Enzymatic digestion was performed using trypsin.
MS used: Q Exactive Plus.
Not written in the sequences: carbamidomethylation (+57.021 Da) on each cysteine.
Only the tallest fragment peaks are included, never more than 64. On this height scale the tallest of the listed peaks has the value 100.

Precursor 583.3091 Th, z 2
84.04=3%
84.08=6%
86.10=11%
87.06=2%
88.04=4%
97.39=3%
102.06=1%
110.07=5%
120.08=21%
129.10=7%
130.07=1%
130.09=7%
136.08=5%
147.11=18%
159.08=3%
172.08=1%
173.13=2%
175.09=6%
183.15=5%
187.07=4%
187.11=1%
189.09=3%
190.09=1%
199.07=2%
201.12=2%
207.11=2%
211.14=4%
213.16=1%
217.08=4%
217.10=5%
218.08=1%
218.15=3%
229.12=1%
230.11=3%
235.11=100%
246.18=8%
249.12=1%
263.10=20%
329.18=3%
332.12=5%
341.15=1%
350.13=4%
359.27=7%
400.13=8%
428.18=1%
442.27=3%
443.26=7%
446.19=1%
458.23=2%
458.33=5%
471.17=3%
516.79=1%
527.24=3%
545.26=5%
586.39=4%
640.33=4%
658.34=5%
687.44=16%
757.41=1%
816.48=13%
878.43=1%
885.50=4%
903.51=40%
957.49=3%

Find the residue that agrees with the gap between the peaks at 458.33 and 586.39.
Gap: 128.06 | Match: glutamine (Q) | Residue mass: 128.06

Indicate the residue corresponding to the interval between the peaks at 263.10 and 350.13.
Here the gap is 87.03, a match for serine (S) with its residue mass of 87.03.

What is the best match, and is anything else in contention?
DFSETQVLVK
How sure: 99%

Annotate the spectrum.
147.11 -> y1; 246.18 -> y2; 359.27 -> y3; 458.33 -> y4; 586.39 -> y5; 687.44 -> y6; 816.48 -> y7; 903.51 -> y8; 263.10 -> b2; 350.13 -> b3; 129.10 -> y1-H2O; 130.09 -> y1-NH3; 885.50 -> y8-H2O; 443.26 -> y8-H2O++; 516.79 -> y9-H2O++; 332.12 -> b3-H2O; 88.04 -> a1; 235.11 -> a2; 189.09 -> internal SE-CO; 199.07 -> internal SE-H2O; 213.16 -> internal VL; 217.08 -> internal SE; 230.11 -> internal TQ; 329.18 -> internal TQV; 442.27 -> internal TQVL; 446.19 -> internal SETQ; 458.23 -> internal ETQV; 84.04 -> immonium E-H2O; 84.08 -> immonium K-NH3; 86.10 -> immonium L/I; 102.06 -> immonium E; 120.08 -> immonium F

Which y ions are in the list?
y1, y2, y3, y4, y5, y6, y7 and y8.

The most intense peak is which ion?
For m/z 235.11, the assignment is a2: the first 2 residues (DF), charge 1+, minus CO.

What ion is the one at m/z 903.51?
It is y8 at m/z 903.51: the last 8 residues (SETQVLVK), charge 1+.